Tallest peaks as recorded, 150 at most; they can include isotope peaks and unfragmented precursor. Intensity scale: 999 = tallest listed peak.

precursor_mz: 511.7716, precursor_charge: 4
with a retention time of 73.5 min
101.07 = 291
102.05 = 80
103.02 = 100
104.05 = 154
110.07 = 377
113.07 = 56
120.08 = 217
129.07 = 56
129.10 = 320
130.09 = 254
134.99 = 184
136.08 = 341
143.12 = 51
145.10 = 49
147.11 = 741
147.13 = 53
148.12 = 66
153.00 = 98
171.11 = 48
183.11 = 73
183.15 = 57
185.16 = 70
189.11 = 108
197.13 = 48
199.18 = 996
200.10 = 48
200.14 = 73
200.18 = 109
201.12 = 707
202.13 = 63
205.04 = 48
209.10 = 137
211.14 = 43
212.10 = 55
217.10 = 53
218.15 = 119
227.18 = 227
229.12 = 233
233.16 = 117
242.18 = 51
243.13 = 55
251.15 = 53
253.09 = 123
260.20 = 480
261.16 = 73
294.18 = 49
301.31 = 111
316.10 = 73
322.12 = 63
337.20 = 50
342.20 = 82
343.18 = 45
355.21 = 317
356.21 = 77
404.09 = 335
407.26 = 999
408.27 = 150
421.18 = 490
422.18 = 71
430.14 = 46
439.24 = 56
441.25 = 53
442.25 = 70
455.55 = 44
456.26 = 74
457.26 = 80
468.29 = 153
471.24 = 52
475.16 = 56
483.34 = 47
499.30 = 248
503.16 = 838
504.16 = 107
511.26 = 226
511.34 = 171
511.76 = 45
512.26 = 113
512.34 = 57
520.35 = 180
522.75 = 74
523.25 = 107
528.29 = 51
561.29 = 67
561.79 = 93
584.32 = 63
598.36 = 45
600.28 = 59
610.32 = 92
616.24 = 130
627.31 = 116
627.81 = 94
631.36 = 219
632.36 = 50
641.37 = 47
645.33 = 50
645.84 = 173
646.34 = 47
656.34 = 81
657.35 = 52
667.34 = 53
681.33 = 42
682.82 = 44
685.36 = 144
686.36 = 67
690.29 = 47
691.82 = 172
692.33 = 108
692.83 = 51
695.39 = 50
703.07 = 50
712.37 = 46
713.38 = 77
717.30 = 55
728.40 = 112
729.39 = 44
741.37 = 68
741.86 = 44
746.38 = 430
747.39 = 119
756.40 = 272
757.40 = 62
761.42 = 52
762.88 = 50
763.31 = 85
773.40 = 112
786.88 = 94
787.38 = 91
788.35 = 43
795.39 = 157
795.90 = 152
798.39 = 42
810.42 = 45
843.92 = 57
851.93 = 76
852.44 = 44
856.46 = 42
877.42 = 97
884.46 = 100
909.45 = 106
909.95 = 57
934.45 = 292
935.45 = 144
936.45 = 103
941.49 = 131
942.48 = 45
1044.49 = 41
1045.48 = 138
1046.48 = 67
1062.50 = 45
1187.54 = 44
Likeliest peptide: LIDIARQTAQGMDYLHAK
Confidence in the match: firm, 99%
Not ruled out: nothing close
Elemental formula: C89H146N26O27S
Monoisotopic mass: 2043.0571 Da
Backbone bonds with an ion: 12 of 17
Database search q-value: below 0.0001
Stretches of unproven order: A5-A9
Fragment ions: 199.18 a2, 147.11 y1, 201.12 y2-NH3, 746.38 y6, 110.07 Imm-H, 136.08 Imm-Y, 129.10 y1-H2O, 355.21 y3, 934.45 y8, 101.07 Imm-Q, 130.09 y1-NH3, 227.18 b2, 631.36 y5, 795.39 y14^2, 104.05 Imm-M, 468.29 y4, 795.90 y14^2 iso1, 935.45 y8 iso1, 1045.48 y9-NH3, 218.15 y2, 200.18 a2 iso1, 909.45 y16^2, 936.45 y8 iso2, 877.42 y7, 786.88 y14-NH3^2, 787.38 y14-NH3^2 iso1, 342.20 b3, 851.93 y15^2, 522.75 y9-H2O^2, 456.26 internal DIAR, 200.14 y2-H2O, 1046.48 y9-NH3 iso1, 148.12 y1 iso1, 202.13 y2-NH3 iso1, 909.95 y16^2 iso1, 632.36 y5 iso1, 337.20 y3-H2O, 1062.50 y9, 1044.49 y9-H2O

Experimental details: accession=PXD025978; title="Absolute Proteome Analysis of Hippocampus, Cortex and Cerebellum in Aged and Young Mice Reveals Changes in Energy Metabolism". The sample was taken from Mus musculus. Peptides were generated by digestion with trypsin. MS instrument: Q Exactive HF | fragmentation: HCD.